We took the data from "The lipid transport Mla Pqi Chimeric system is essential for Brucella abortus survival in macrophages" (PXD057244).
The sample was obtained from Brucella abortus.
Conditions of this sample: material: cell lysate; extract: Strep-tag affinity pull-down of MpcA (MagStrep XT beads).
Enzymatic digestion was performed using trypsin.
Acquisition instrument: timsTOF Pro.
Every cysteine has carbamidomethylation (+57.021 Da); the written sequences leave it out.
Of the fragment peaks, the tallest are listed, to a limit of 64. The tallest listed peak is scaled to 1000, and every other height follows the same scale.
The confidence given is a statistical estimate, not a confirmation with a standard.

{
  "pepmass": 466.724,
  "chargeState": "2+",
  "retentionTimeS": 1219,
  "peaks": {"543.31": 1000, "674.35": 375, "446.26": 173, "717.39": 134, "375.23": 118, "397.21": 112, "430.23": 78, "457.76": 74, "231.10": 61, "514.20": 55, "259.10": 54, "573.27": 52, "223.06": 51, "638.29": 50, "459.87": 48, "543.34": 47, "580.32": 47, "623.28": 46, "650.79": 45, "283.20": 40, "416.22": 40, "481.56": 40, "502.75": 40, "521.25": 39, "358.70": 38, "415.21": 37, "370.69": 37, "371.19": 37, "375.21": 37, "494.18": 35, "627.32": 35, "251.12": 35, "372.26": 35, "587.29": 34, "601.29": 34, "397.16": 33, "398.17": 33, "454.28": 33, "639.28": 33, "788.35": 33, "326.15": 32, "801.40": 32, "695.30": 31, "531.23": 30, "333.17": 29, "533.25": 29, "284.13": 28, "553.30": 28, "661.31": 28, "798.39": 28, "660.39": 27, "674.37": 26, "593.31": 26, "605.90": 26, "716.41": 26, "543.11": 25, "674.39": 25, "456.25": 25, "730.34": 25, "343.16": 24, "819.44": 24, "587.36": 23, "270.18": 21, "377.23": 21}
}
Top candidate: EEMPALDK (98%)
Modifications: none | Chemical formula: C39H65N9O15S | Calculated monoisotopic mass: 931.4321 Da | Intensity explained: 47% | Cleavages seen: 4 of 7 | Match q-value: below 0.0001 | Protein match: Thiol:disulfide interchange protein, hypothetical (BruAb1_1956, Q57AS4) | Protein positions: 134-141 | Stretches of unproven order: L6-K8
Identified fragments: {"375.23": "y3", "446.26": "y4", "543.31": "y5", "674.35": "y6", "259.10": "b2", "231.10": "a2", "397.21": "int(PALD)"}